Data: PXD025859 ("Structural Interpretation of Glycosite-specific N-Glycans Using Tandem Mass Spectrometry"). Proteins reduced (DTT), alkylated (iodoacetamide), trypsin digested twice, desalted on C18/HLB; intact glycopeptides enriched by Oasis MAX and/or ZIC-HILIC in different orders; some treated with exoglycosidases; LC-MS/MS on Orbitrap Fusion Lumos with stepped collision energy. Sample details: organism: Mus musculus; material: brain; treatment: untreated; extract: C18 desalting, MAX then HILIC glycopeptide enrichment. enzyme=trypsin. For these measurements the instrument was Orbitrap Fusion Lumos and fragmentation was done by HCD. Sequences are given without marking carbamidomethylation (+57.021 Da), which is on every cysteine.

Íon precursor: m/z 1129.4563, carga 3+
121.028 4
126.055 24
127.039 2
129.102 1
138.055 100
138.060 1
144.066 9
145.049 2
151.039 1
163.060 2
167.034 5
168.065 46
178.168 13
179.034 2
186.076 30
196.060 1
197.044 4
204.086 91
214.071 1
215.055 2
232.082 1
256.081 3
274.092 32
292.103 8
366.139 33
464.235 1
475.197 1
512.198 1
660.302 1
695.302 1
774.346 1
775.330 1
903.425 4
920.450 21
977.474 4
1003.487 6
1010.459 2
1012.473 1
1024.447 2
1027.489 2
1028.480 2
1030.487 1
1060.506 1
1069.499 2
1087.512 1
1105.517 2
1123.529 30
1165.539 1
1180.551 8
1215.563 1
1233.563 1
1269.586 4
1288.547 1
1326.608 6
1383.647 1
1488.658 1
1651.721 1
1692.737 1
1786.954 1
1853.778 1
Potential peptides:
1) LSVECAN(HexNAc6Hex5Fuc1NeuAc1)K - very likely, 90%
Modifications: an N-glycan of composition HexNAc6Hex5Fuc1NeuAc1 on N7; Formula: C132H220N18O81S; Precursor mass error: +3.0 ppm; Share of listed intensity explained: 78%; Bond coverage: 2 of 7; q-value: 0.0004; From protein: Synaptophysin (Syp, Q62277); Organism: Mus musculus; Observed mass: 3385.347 Da
Annotation: 138.06 is HexNAc fragment, 204.09 is HexNAc, 168.07 is HexNAc-2H2O, 366.14 is HexHexNAc, 274.09 is NeuAc-H2O, 186.08 is HexNAc-H2O, 1123.53 is Y1+, 920.45 is Y0+, 144.07 is HexNAc fragment, 292.10 is NeuAc, 1326.61 is Y2+, 1269.59 is Y1+Fuc+, 1488.66 is Y3+, 475.20 is y4-NH3+, 512.20 is HexHexNAcFuc, 660.30 is b6+, 129.10 is y1-H2O+, 774.35 is b7+